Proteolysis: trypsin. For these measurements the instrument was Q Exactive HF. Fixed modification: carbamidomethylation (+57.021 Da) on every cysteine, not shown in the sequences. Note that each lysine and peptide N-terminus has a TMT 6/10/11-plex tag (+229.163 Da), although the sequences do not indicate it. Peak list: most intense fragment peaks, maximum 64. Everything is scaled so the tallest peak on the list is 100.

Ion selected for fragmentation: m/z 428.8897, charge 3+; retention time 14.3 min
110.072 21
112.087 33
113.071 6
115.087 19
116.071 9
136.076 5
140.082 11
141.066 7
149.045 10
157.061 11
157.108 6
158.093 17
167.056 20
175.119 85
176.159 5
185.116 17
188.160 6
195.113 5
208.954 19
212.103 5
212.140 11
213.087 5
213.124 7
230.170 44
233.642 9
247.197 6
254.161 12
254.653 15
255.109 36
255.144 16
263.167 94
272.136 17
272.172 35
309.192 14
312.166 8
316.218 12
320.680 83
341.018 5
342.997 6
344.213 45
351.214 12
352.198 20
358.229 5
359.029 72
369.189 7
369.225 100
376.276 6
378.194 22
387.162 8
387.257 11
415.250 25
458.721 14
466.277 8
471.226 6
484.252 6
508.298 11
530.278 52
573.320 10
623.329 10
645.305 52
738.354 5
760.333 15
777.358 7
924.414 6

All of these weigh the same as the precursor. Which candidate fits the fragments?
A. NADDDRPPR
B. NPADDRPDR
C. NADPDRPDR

Final answer: A, NADDDRPPR.

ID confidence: 99%
Assignments:
- imm R-NH3, 112.09
- y1-H2O, 157.11
- y1-NH3, 158.09
- y1, 175.12
- y3²⁺, 185.12
- PP internal, 195.11
- tag ion, 230.17
- y2-H2O, 254.16
- y4-NH3²⁺, 254.65
- y2-NH3, 255.14
- y4²⁺, 263.17
- DR internal, 272.14
- y2, 272.17
- y5-NH3²⁺, 312.17
- a1, 316.22
- y5²⁺, 320.68
- b1, 344.21
- y3-H2O, 351.21
- y3-NH3, 352.20
- y6-H2O²⁺, 369.19
- y3, 369.23
- y6²⁺, 378.19
- DDR internal, 387.16
- a2, 387.26
- b2, 415.25
- b6²⁺, 458.72
- y8²⁺, 471.23
- y4-NH3, 508.30
- b3, 530.28
- y5-NH3, 623.33
- b4, 645.31
- y6-NH3, 738.35
- b5, 760.33
- y8-NH3, 924.41